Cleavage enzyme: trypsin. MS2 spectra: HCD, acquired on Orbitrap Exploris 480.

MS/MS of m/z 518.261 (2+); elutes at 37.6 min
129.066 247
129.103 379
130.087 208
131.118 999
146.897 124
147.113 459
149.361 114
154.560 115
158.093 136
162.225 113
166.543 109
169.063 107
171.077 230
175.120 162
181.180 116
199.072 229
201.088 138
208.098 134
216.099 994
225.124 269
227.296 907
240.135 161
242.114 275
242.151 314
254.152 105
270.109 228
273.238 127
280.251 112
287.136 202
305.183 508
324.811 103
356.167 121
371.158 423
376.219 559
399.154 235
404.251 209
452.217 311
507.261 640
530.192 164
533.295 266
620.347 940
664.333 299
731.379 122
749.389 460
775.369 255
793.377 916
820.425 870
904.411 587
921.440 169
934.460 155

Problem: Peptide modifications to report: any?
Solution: No modification to report.

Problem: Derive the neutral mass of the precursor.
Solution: Take the m/z, subtract 1.00728, multiply what remains by 2, and you get 1034.507 Da.

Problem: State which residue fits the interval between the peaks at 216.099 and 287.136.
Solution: Subtraction gives 71.037, which matches the residue mass of alanine (A) (71.037).

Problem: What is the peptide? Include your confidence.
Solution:
1) TNAELMASAK, probability 0.99

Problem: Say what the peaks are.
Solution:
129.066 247 unassigned
129.103 379 y1-H2O
130.087 208 y1-NH3
131.118 999 unassigned
146.897 124 unassigned
147.113 459 y1
149.361 114 unassigned
154.560 115 unassigned
158.093 136 unassigned
162.225 113 unassigned
166.543 109 unassigned
169.063 107 unassigned
171.077 230 unassigned
175.120 162 unassigned
181.180 116 unassigned
199.072 229 b2-NH3
201.088 138 internal AE
208.098 134 unassigned
216.099 994 b2
225.124 269 unassigned
227.296 907 unassigned
240.135 161 unassigned
242.114 275 unassigned
242.151 314 unassigned
254.152 105 unassigned
270.109 228 b3-NH3
273.238 127 unassigned
280.251 112 unassigned
287.136 202 b3
305.183 508 y3
324.811 103 unassigned
356.167 121 unassigned
371.158 423 unassigned
376.219 559 y4
399.154 235 b4-NH3
404.251 209 unassigned
452.217 311 unassigned
507.261 640 y5
530.192 164 unassigned
533.295 266 unassigned
620.347 940 y6
664.333 299 unassigned
731.379 122 y7-H2O
749.389 460 y7
775.369 255 unassigned
793.377 916 unassigned
820.425 870 y8
904.411 587 unassigned
921.440 169 unassigned
934.460 155 y9